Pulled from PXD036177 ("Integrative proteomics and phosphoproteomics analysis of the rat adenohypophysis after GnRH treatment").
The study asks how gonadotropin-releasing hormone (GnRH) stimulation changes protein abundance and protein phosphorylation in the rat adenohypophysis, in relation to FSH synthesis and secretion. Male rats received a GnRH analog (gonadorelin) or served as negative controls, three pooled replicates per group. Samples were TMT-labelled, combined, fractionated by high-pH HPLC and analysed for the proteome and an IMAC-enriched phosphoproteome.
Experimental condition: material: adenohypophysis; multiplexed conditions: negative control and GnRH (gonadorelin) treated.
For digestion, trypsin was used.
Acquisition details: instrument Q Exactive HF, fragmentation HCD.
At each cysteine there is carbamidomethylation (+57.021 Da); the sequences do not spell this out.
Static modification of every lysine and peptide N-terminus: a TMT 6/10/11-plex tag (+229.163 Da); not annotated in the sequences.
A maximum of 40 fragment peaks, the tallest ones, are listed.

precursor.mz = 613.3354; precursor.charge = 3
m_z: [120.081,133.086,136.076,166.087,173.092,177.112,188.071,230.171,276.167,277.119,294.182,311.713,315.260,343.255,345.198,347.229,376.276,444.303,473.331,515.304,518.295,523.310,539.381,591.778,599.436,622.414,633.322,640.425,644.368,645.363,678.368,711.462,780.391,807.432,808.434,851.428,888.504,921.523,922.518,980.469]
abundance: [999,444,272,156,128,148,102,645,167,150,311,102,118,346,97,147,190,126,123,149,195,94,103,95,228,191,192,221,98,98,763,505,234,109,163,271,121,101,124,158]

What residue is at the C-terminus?
R = arginine.

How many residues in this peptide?
14 residues long.

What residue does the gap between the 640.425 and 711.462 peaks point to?
They sit 71.037 apart, and that matches alanine (A) (residue mass 71.037).

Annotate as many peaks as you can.
276.167 → y2
518.295 → y4
633.322 → y5
780.391 → y6
851.428 → y7
980.469 → y8
343.255 → b1
539.381 → b3
640.425 → b4
711.462 → b5
622.414 → b4-H2O
315.260 → a1
173.092 → internal-TA
277.119 → internal-FE
120.081 → F immonium
230.171 → whole tag

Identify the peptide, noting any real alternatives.
LPVTAFEAFDLETR - very high, 99%

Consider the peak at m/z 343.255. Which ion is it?
The peak at m/z 343.255 comes from b1, that is, the first residue (L), charge 1+.